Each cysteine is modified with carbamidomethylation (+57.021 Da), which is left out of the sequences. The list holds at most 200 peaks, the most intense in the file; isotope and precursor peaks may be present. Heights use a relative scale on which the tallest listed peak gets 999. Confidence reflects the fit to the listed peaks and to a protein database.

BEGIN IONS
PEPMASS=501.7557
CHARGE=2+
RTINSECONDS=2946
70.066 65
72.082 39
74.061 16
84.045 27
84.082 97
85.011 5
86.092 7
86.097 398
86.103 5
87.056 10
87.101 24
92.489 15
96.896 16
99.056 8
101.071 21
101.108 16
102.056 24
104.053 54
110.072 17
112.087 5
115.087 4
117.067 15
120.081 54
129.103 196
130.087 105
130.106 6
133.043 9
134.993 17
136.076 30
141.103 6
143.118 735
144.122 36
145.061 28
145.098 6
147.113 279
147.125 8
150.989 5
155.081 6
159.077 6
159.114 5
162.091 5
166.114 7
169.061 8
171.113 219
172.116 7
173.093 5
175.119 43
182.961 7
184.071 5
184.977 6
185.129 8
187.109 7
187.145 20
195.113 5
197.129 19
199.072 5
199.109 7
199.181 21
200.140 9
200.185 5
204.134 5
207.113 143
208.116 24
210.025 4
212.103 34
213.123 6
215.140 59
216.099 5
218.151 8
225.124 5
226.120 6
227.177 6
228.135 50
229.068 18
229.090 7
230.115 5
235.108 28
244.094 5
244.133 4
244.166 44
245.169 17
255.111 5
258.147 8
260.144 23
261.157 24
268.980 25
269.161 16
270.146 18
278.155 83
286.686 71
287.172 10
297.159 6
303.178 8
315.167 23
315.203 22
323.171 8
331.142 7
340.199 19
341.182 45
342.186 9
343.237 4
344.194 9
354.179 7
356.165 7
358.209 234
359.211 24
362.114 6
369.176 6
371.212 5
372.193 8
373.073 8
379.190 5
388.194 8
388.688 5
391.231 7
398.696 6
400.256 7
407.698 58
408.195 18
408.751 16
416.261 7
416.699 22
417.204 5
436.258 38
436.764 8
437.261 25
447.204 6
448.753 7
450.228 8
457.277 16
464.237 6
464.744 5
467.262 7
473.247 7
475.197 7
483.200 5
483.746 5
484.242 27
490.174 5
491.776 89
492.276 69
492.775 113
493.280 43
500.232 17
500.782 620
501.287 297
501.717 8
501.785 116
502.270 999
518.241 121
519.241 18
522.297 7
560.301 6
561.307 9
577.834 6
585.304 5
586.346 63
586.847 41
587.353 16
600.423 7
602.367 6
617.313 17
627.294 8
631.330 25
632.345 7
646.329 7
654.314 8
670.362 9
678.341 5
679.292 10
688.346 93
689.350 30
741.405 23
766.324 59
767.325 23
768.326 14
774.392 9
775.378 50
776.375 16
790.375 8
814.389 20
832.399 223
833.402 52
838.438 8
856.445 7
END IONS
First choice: GLGSGICPNK (prob. 0.99)
PTMs: only the fixed ones
Formula: C41H71N13O14S
Calculated mass: 1001.4964 Da
Precursor mass error: +0.4 ppm
Matched intensity: 45%
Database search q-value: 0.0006
Protein's organism: Mus musculus
Neutral mass: 1001.497 Da
Peak labels:
imm. P	70.066
imm. K-NH3	84.082
imm. L/I	86.097
imm. N	87.056
imm. L/I 13C	87.101
imm. K	101.108
internal-GS-CO	117.067
y1-H2O+	129.103
y1-NH3+	130.087
y1-H2O+ 13C	130.106
imm. C(cam)	133.043
a2+	143.118
a2+ 13C	144.122
internal-GS	145.061
y1+	147.113
b2+	171.113
b2+ 13C	172.116
a3+	200.140
internal-PN	212.103
b3+	228.135
y2-NH3+	244.133
internal-LGS	258.147
y2+	261.157
a4+	287.172
b4-H2O+	297.159
b4+	315.167
internal-GIC	331.142
y3-H2O+	340.199
y3-NH3+	341.182
y3-NH3+ 13C	342.186
b5-H2O+	354.179
y3+	358.209
y3+ 13C	359.211
y7-H2O++	379.190
y7++	388.194
y8-H2O++	407.698
y8-H2O++ 13C	408.195
y9-H2O++	464.237
b6-H2O+	467.262
y9++	473.247
y4-H2O+	500.232
y4+	518.241
y4+ 13C	519.241
b7-H2O+	627.294
y5+	631.330
y6+	688.346
y6+ 13C	689.350
y7+	775.378
y7+ 13C	776.375
y8-H2O+	814.389
y8+	832.399
y8+ 13C	833.402

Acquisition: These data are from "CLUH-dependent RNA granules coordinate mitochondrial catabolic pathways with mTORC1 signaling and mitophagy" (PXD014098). Sample organism: Mus musculus. The sample: material: primary hepatocytes; genotype: liver-specific Cluh knockout. Peptides were generated by digestion with trypsin. The measurements used Q Exactive as the mass spectrometer and HCD for fragmentation.